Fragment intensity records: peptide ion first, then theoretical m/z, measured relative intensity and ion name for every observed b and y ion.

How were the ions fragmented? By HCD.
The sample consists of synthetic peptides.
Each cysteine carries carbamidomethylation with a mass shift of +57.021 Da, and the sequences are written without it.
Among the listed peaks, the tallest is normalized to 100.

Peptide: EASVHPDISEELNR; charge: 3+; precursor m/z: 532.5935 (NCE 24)
175.119 <5> (y1),
201.087 <5> (b2),
201.627 <4> (y3 2+),
266.148 <3> (y4 2+),
288.119 <1> (b3),
289.162 <29> (y2),
330.669 <6> (y5 2+),
368.667 <1> (b7 2+),
374.185 <30> (y6 2+),
402.246 <64> (y3),
425.209 <1> (b8 2+),
430.727 <1> (y7 2+),
468.725 <1> (b9 2+),
524.246 <5> (b5),
531.289 <100> (y4),
533.246 <2> (b10 2+),
536.767 <9> (y9 2+),
597.767 <1> (b11 2+),
605.297 <10> (y10 2+),
654.831 <4> (y11 2+),
660.331 <73> (y5),
698.347 <47> (y12 2+),
711.331 <2> (b13 2+),
733.865 <10> (y13 2+),
736.326 <1> (b7),
747.363 <45> (y6),
849.410 <3> (b8),
860.447 <2> (y7),
936.442 <1> (b9),
975.474 <1> (y8),
1065.485 <1> (b10),
1072.527 <5> (y9)

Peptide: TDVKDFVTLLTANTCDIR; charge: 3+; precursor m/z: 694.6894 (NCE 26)
175.119 <10> (y1),
217.082 <7> (b2),
282.134 <1> (y4 2+),
288.203 <31> (y2),
316.150 <4> (b3),
332.658 <1> (y5 2+),
389.679 <4> (y6 2+),
403.230 <6> (y3),
425.198 <2> (y7 2+),
444.245 <2> (b4),
453.732 <12> (b8 2+),
475.722 <13> (y8 2+),
510.274 <25> (b9 2+),
532.264 <10> (y9 2+),
559.272 <3> (b5),
563.261 <19> (y4),
566.816 <18> (b10 2+),
588.806 <2> (y10 2+),
617.340 <32> (b11 2+),
652.858 <2> (b12 2+),
664.308 <27> (y5),
706.341 <6> (b6),
778.351 <88> (y6),
805.409 <20> (b7),
849.388 <66> (y7),
906.457 <44> (b8),
950.436 <100> (y8),
1019.541 <62> (b9),
1063.520 <23> (y9),
1132.625 <12> (b10),
1176.604 <3> (y10),
1233.672 <3> (b11),
1277.652 <1> (y11),
1304.710 <1> (b12)

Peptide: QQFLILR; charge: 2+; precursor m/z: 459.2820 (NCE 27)
175.119 <22> (y1),
257.124 <10> (b2),
257.689 <1> (y4 2+),
288.203 <60> (y2),
331.223 <8> (y5 2+),
395.253 <1> (y6 2+),
401.287 <84> (y3),
404.193 <2> (b3),
514.371 <56> (y4),
517.277 <1> (b4),
630.361 <1> (b5),
661.440 <100> (y5),
789.498 <7> (y6)

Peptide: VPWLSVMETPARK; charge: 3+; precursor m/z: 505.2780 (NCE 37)
147.113 <7> (y1),
197.128 <9> (b2),
236.156 <26> (y4 2+),
286.679 <7> (y5 2+),
303.214 <1> (y2),
374.251 <12> (y3),
383.208 <6> (b3),
416.721 <2> (y7 2+),
471.304 <100> (y4),
496.292 <4> (b4),
509.771 <5> (y9 2+),
566.313 <10> (y10 2+),
572.352 <42> (y5),
583.324 <17> (b5),
659.353 <2> (y11 2+),
682.392 <5> (b6),
701.394 <45> (y6),
813.433 <2> (b7),
832.435 <28> (y7),
931.503 <8> (y8),
1018.535 <24> (y9),
1131.619 <11> (y10)

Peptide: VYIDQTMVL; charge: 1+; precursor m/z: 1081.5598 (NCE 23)
619.309 <13> (b5),
720.356 <36> (b6),
851.397 <53> (b7),
950.465 <100> (b8)

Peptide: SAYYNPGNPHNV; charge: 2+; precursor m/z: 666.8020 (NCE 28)
159.076 <6> (b2),
232.129 <2> (y2),
322.140 <32> (b3),
367.683 <5> (y7 2+),
369.188 <5> (y3),
424.704 <2> (y8 2+),
466.241 <29> (y4),
485.203 <4> (b4),
580.284 <4> (y5),
587.767 <3> (y10 2+),
599.246 <3> (b5),
637.305 <8> (y6),
734.358 <100> (y7),
848.401 <28> (y8),
1011.464 <20> (y9),
1174.528 <6> (y10)

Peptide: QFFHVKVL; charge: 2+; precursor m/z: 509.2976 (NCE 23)
132.102 <82> (y1),
231.170 <31> (y2),
276.134 <22> (b2),
359.265 <26> (y3),
394.216 <15> (b6 2+),
443.750 <100> (b7 2+),
458.334 <17> (y4),
595.393 <28> (y5),
659.330 <23> (b5),
742.461 <33> (y6),
787.425 <19> (b6)

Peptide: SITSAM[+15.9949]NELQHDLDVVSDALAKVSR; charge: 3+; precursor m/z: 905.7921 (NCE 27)
175.119 <15> (y1),
201.123 <64> (b2),
302.171 <23> (b3),
489.314 <15> (y4),
523.304 <15> (y10 2+),
560.352 <31> (y5),
572.838 <24> (y11 2+),
786.354 <67> (b14 2+),
812.936 <21> (y15 2+),
835.888 <36> (b15 2+),
859.500 <21> (y8),
933.508 <46> (y17 2+),
946.532 <100> (y9),
998.029 <30> (y18 2+),
1045.600 <51> (y10),
1055.050 <52> (y19 2+),
1128.568 <62> (y20 2+),
1164.087 <42> (y21 2+),
1207.603 <43> (y22 2+),
1258.126 <98> (y23 2+)

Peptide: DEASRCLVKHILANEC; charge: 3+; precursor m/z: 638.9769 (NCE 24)
179.048 <72> (y1),
245.077 <4> (b2),
308.091 <10> (y2),
316.114 <1> (b3),
360.142 <1> (b6 2+),
416.685 <1> (b7 2+),
422.134 <6> (y3),
466.219 <1> (b8 2+),
493.171 <4> (y4),
598.796 <3> (b10 2+),
606.255 <3> (y5),
655.338 <16> (b11 2+),
711.880 <25> (b12 2+),
747.398 <26> (b13 2+),
800.408 <1> (y13 2+),
804.420 <40> (b14 2+),
832.362 <2> (b7),
835.927 <4> (y14 2+),
868.941 <100> (b15 2+),
931.430 <5> (b8),
984.493 <1> (y8),
1059.525 <2> (b9)

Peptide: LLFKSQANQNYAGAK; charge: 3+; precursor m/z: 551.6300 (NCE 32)
147.113 <17> (y1),
218.150 <10> (y2),
227.175 <50> (b2),
255.140 <1> (y5 2+),
275.171 <36> (y3),
346.208 <33> (y4),
359.218 <1> (b6 2+),
374.244 <3> (b3),
376.190 <2> (y7 2+),
394.737 <1> (b7 2+),
433.212 <2> (y8 2+),
451.758 <1> (b8 2+),
468.730 <1> (y9 2+),
502.339 <1> (b4),
509.272 <30> (y5),
515.788 <4> (b9 2+),
532.760 <1> (y10 2+),
572.809 <1> (b10 2+),
576.276 <1> (y11 2+),
589.371 <2> (b5),
623.315 <47> (y6),
640.323 <38> (y12 2+),
654.341 <1> (b11 2+),
713.857 <100> (y13 2+),
717.429 <5> (b6),
751.373 <21> (y7),
770.399 <27> (y14 2+),
788.466 <7> (b7),
865.416 <22> (y8),
902.509 <3> (b8),
936.453 <18> (y9),
1064.512 <8> (y10),
1151.544 <43> (y11),
1279.639 <2> (y12)

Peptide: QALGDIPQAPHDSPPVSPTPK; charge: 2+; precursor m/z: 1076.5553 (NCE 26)
200.103 <7> (b2),
244.166 <22> (y2),
313.187 <8> (b3),
442.266 <17> (y4),
485.235 <23> (b5),
529.298 <19> (y5),
581.299 <15> (y11 2+),
598.320 <42> (b6),
665.344 <5> (y13 2+),
725.419 <3> (y7),
777.899 <100> (y15 2+),
822.472 <33> (y8),
834.441 <50> (y16 2+),
894.468 <17> (b9),
909.504 <27> (y9),
920.465 <6> (y18 2+),
954.976 <3> (b19 2+),
977.007 <13> (y19 2+),
1012.526 <7> (y20 2+),
1024.531 <7> (y10),
1161.590 <5> (y11),
1243.607 <5> (b12),
1258.643 <76> (y12),
1329.680 <16> (y13),
1330.639 <18> (b13),
1457.738 <4> (y14),
1554.791 <95> (y15),
1667.875 <3> (y16),
1839.924 <3> (y18)

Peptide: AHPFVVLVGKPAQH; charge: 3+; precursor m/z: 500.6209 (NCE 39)
156.077 <36> (y1),
209.103 <100> (b2),
226.616 <2> (y4 2+),
227.116 <1> (b4 2+),
284.135 <7> (y2),
290.664 <1> (y5 2+),
306.156 <2> (b3),
319.174 <1> (y6 2+),
326.184 <1> (b6 2+),
355.172 <7> (y3),
368.709 <2> (y7 2+),
425.251 <3> (y8 2+),
452.225 <60> (y4),
453.224 <15> (b4),
474.785 <1> (y9 2+),
552.293 <10> (b5),
580.320 <4> (y5),
597.853 <1> (y11 2+),
637.342 <14> (y6),
651.361 <8> (b6),
736.410 <8> (y7),
764.445 <2> (b7),
849.494 <6> (y8),
863.514 <1> (b8),
948.562 <4> (y9),
1047.631 <2> (y10),
1048.630 <1> (b10),
1194.699 <1> (y11)